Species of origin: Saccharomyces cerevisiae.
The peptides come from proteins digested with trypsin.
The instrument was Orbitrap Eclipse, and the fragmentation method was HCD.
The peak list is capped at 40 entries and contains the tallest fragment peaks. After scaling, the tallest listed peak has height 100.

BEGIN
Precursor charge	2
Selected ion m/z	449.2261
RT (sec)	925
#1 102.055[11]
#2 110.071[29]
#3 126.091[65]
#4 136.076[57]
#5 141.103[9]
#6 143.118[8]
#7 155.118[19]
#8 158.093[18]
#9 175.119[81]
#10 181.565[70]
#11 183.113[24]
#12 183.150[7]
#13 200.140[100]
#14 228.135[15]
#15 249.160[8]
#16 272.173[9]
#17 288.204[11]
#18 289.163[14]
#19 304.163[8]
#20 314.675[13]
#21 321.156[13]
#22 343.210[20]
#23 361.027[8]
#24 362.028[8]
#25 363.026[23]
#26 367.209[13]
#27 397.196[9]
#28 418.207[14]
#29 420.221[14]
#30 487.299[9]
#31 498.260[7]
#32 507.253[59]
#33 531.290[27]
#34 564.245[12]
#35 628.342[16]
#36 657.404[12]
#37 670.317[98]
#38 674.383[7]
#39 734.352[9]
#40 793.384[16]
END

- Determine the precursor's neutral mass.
  That works out to 896.438 Da: (m/z − 1.00728) × 2.

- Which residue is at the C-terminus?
  R, arginine.

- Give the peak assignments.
  m/z 136.076: Y immonium
m/z 158.093: y1-NH3
m/z 175.119: y1
m/z 200.140: a2
m/z 228.135: b2
m/z 420.221: y4
m/z 507.253: y5
m/z 670.317: y6

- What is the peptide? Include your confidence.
  NLYSSTGR
Probability correct: 98%

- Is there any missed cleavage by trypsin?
  No, none.

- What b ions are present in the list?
  b2.

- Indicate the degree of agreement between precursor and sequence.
  The calculated m/z equals 449.2249; accordingly, the error equals +2.7 ppm.

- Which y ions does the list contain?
  y1, y4, y5 and y6.